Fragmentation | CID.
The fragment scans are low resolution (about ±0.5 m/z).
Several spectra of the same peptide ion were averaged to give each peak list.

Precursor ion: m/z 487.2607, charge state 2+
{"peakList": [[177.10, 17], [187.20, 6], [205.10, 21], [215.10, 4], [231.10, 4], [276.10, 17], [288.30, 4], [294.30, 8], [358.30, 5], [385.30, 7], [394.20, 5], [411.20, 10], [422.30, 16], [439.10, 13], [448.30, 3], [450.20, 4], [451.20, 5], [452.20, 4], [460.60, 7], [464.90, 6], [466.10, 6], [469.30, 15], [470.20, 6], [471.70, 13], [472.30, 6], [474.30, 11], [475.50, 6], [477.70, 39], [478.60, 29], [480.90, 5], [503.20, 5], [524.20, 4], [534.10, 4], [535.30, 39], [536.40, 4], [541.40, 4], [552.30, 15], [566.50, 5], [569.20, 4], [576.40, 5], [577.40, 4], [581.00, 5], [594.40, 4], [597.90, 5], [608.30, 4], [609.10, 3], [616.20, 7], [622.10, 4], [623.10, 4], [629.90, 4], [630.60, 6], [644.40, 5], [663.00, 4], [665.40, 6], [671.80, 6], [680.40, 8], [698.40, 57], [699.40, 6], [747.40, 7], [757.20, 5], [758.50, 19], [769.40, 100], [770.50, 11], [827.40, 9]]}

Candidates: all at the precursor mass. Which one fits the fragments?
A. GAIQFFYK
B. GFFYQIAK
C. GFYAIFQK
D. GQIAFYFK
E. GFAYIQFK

E
Ion types: b and y; matched: 1 for A, 5 for B, 9 for C, 3 for D and 12 for E.

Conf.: 0.99
Annotated peaks:
177.10 → a2
205.10 → b2
276.10 → b3
294.30 → y2
411.20 → a4
422.30 → y3
439.10 → b4
535.30 → y4
536.40 → y4 isotope
552.30 → b5
698.40 → y5
699.40 → y5 isotope
769.40 → y6
770.50 → y6 isotope
827.40 → b7